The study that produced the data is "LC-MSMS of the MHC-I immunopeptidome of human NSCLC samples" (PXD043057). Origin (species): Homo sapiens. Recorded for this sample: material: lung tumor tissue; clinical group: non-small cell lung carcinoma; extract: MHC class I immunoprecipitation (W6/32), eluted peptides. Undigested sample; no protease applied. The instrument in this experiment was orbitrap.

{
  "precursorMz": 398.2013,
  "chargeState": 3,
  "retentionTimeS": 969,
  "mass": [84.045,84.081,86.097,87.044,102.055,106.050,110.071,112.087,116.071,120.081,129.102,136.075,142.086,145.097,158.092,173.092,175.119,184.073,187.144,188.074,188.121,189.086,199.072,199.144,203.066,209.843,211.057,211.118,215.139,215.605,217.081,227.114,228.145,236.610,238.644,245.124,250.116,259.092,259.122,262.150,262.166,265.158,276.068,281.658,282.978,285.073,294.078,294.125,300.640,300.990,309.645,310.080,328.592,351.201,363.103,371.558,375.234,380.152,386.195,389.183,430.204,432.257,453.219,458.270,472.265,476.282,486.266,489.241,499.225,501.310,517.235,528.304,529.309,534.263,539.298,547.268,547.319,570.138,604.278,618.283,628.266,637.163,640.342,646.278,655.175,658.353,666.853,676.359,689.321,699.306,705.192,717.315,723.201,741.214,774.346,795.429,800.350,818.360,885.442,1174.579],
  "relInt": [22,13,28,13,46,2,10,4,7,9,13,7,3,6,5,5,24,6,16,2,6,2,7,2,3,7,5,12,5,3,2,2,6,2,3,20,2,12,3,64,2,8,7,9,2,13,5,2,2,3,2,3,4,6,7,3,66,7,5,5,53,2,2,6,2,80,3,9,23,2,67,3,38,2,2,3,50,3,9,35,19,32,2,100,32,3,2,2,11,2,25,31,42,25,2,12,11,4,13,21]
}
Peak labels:
84.045  E-H2O immonium
86.097  L/I immonium
102.055  E immonium
112.087  R-NH3 immonium
145.097  int. AT-CO
158.092  b3++
173.092  int. AT
175.119  y1
187.144  int. TI-CO
188.121  y3++
189.086  int. SE-CO
199.072  int. SE-H2O
203.066  int. SD
211.118  b2-NH3
215.139  int. TI
215.605  b4++
217.081  int. SE
228.145  b2
238.644  y4++
245.124  y2-NH3
250.116  b5-H2O++
259.122  b5++
262.150  y2
265.158  y5-H2O++
375.234  y3
430.204  b4
458.270  y4-H2O
476.282  y4
489.241  a5
499.225  b5-H2O
517.235  b5
529.309  y5-H2O
547.319  y5
618.283  a6
628.266  b6-H2O
646.278  b6
658.353  y6-H2O
676.359  y6
689.321  a7
699.306  b7-H2O
717.315  b7
800.350  b8-H2O
818.360  b8
Possible peptides:
1) ARSDSEATISR [99%]
Modifications: none; Theoretical neutral mass: 1191.5844 Da; Precursor error: -1.9 ppm; Protein: Centrosomal protein of 170 kDa (CEP170, Q5SW79); Taxon: Homo sapiens; Precursor neutral mass: 1191.582 Da